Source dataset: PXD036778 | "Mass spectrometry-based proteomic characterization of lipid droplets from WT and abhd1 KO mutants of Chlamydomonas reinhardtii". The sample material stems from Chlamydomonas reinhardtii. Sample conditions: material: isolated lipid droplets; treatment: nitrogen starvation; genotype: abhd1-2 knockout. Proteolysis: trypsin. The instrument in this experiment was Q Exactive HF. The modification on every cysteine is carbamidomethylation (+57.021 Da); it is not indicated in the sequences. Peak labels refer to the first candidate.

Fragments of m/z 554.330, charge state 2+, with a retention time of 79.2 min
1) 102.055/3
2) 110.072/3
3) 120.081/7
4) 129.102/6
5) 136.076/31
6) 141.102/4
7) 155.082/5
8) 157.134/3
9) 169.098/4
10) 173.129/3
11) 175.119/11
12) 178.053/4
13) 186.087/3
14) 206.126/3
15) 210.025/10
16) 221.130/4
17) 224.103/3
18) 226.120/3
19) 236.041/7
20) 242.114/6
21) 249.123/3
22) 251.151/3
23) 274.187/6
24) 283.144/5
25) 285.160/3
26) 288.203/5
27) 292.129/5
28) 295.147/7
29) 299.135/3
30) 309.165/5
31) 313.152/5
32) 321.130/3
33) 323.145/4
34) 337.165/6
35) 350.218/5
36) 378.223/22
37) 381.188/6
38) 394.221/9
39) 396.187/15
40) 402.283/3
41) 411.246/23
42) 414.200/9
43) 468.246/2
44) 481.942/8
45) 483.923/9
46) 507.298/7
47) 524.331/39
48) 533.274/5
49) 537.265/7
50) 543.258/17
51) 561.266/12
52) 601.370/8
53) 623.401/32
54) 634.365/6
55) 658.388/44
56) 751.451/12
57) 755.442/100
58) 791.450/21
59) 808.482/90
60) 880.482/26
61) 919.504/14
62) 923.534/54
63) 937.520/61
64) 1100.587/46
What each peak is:
mz,ion
175.119,y1 +R
288.203,y2 +I
601.370,y5 +AIE
658.388,y6 +G
755.442,y7 +P
378.223,y7++
923.534,y9 +PA
507.298,b6
157.134,a2
226.120,int APG
468.246,int PGAIE
102.055,imm(E)
ID: ALPAPGAIEIR
How sure: 99%
Theoretical neutral mass: 1106.6448 Da
Intensity explained: 29%
Protein: Activator of Hsp90 ATPase AHSA1-like N-terminal domain-containing protein (CHLRE_07g321850v5, A0A2K3DJ31)
Residues: 125-135
Measured neutral mass: 1106.645 Da
Residues the ladder does not order: A1-L2, P3-A4, A7-E9